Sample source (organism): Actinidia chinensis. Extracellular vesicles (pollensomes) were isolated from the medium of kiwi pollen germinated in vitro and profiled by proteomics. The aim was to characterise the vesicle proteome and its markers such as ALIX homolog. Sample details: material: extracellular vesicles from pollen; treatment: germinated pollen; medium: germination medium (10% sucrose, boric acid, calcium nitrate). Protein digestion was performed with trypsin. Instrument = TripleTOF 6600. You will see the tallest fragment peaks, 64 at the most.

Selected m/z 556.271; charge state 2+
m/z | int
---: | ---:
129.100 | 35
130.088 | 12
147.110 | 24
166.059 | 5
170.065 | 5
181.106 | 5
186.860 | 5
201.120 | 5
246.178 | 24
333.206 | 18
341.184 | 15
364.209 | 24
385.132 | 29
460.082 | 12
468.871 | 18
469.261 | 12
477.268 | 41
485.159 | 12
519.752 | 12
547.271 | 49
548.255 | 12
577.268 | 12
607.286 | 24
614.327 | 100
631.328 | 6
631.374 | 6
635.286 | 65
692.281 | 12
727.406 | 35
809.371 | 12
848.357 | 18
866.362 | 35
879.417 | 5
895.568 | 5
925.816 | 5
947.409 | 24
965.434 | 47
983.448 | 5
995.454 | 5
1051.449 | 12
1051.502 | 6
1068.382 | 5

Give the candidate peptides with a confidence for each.
1. [-17.0265]-QASDLHGSSVK, secure

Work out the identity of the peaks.
130.088 -> y1-NH3 | 246.178 -> y2 | 364.209 -> y7(2+) | 385.132 -> b4 | 477.268 -> y5 | 547.271 -> precursor-H2O(2+) | 607.286 -> a6 | 614.327 -> y6 | 635.286 -> b6 | 727.406 -> y7 | 848.357 -> b9-H2O | 866.362 -> b9 | 947.409 -> b10-H2O | 965.434 -> b10

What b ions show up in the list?
b4, b6, b9 and b10.

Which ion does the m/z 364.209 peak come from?
The ion y7(2+) gives the peak at m/z 364.209; it corresponds to the last 7 residues (LHGSSVK), charge 2+.

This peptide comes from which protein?
TBCC domain-containing protein 1 (CEY00_Acc00826, A0A2R6S214), residues 327 to 337 (shared; other genes: 1).

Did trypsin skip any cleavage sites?
None.